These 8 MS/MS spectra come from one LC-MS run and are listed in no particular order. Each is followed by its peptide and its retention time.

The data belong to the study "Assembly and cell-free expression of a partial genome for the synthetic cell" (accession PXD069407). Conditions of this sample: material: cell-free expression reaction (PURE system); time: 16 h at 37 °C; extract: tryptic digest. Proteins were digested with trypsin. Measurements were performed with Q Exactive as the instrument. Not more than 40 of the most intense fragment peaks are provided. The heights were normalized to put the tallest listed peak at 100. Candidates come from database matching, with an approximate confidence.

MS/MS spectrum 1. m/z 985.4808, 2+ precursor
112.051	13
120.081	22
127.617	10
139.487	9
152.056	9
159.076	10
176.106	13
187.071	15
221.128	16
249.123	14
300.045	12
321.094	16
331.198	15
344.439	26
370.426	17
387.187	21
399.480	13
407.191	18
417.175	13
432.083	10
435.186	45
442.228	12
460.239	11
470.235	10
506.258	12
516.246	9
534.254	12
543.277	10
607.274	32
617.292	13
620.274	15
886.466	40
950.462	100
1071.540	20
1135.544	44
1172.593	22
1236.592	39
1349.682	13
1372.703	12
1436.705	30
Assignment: FTGEVSLTGQPFVM(+15.99)EPSK (99%)
Identified fragments:
120.08: immonium F
159.08: internal-TG
187.07: internal-GE
221.13: a2+
249.12: b2+
331.20: y3+
387.19: internal-TGEV
407.19: a4+
417.18: b4-H2O+
435.19: b4+
442.23: y4-H2O+
460.24: y4+
506.26: a5+
516.25: b5-H2O+
534.25: b5+
543.28: y5-CH4SO+
607.27: y5+
620.27: internal-PFVM(+15.99)E
886.47: y8-CH4SO+
950.46: y8+
1071.54: y10-CH4SO+
1135.54: y10+
1172.59: y11-CH4SO+
1236.59: y11+
1349.68: y12+
1372.70: y13-CH4SO+
1436.71: y13+
Retention time: 96.5 min

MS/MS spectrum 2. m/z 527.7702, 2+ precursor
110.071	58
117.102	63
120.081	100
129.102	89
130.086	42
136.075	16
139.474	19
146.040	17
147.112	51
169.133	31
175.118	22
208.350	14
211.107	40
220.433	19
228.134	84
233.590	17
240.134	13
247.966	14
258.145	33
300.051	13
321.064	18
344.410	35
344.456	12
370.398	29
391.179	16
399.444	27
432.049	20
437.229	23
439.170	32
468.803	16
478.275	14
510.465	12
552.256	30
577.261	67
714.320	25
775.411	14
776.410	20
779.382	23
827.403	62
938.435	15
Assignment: VQLHWDEK (99%)
Identified fragments:
110.07: immonium H
129.10: y1-H2O+
130.09: y1-NH3+
147.11: y1+
211.11: b2-NH3+
228.13: b2+
258.15: y2-H2O+
391.18: y3+
437.23: internal-LHW
439.17: internal-HWD
478.28: b4+
552.26: internal-LHWD
577.26: y4+
714.32: y5+
779.38: b6+
827.40: y6+
938.44: y7-NH3+
Retention time: 58.5 min

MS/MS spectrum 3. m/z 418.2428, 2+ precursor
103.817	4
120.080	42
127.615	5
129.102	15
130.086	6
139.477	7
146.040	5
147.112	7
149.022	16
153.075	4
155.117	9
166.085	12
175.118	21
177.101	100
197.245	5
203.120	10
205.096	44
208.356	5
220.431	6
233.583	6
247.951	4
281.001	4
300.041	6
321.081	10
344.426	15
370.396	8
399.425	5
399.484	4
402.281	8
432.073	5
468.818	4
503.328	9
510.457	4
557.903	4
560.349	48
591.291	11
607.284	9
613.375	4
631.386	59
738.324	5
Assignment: GFAGTVKR (99%)
Identified fragments:
120.08: immonium F
175.12: y1+
177.10: a2+
205.10: b2+
402.28: y3+
503.33: y4+
560.35: y5+
613.38: y6-H2O+
631.39: y6+
Retention time: 29.3 min

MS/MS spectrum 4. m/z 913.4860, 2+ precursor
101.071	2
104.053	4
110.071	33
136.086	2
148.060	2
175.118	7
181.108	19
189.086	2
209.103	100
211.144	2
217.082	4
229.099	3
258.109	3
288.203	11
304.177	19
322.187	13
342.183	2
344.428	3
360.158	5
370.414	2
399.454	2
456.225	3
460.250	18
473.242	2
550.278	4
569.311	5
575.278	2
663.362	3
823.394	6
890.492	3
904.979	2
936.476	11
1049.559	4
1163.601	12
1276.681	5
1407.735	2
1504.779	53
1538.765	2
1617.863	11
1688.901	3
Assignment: HALPMINILTFDGDIR (99%)
Identified fragments:
104.05: immonium M
110.07: immonium H
175.12: y1+
181.11: a2+
209.10: b2+
211.14: internal-LP
229.10: internal-PM
288.20: y2+
304.18: b3-H2O+
322.19: b3+
342.18: internal-LPM
456.23: internal-PMIN
460.25: y4+
550.28: b5+
569.31: internal-PMINI
575.28: y5+
663.36: b6+
823.39: y7+
890.49: b8+
904.98: prec-NH3++
936.48: y8+
1049.56: y9+
1163.60: y10+
1276.68: y11+
1407.74: y12+
1504.78: y13+
1538.77: b14+
1617.86: y14+
1688.90: y15+
Retention time: 109.3 min

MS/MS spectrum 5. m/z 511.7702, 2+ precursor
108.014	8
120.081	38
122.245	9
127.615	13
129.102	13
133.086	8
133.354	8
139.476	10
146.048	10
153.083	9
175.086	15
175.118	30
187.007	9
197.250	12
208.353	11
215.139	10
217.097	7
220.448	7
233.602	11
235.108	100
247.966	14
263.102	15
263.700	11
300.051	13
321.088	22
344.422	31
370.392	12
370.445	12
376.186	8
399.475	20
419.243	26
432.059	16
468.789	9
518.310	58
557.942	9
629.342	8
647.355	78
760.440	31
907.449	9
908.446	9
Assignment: DFIEVMLR (99%)
Identified fragments:
120.08: immonium F
175.12: y1+
235.11: a2+
263.10: b2+
376.19: b3+
419.24: y3+
518.31: y4+
629.34: y5-H2O+
647.36: y5+
760.44: y6+
Retention time: 105.4 min

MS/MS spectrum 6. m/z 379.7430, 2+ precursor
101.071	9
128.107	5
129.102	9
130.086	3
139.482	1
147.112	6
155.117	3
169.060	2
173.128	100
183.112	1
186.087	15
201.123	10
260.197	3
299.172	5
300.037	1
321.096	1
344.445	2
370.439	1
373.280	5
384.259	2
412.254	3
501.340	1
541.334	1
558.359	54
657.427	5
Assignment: TVGQLLK (99%)
Identified fragments:
101.07: immonium Q
129.10: y1-H2O+
130.09: y1-NH3+
147.11: y1+
173.13: a2+
183.11: b2-H2O+
186.09: internal-GQ
201.12: b2+
260.20: y2+
299.17: internal-GQL
373.28: y3+
412.25: internal-GQLL
501.34: y4+
541.33: y5-NH3+
558.36: y5+
657.43: y6+
Retention time: 56.7 min

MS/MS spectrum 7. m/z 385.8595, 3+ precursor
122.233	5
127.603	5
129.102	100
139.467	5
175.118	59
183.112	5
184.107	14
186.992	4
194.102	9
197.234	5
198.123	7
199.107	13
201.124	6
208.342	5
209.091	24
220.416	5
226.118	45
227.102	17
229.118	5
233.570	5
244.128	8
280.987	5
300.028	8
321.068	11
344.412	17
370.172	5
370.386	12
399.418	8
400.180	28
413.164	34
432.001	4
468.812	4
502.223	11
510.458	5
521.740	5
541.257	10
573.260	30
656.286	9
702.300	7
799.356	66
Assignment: IDKPEADPDR (99%)
Identified fragments:
175.12: y1+
194.10: y3++
201.12: a2+
229.12: b2+
370.17: y3-NH3+
400.18: y7++
413.16: internal-PEAD
502.22: y4+
521.74: y9++
573.26: y5+
702.30: y6+
799.36: y7+
Retention time: 27.6 min

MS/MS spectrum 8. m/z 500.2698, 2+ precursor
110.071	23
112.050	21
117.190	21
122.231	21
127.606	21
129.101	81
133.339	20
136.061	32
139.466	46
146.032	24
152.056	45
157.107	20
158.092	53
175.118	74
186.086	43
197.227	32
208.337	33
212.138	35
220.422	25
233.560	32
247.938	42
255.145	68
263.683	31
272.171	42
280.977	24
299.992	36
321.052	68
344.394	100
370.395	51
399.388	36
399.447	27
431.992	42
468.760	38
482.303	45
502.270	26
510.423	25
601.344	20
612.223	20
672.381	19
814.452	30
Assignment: NAAAAVQQAR (99%)
Identified fragments:
157.11: y1-H2O+
158.09: a2+
175.12: y1+
186.09: b2+
502.27: y4+
601.34: y5+
672.38: y6+
814.45: y8+
Retention time: 29.2 min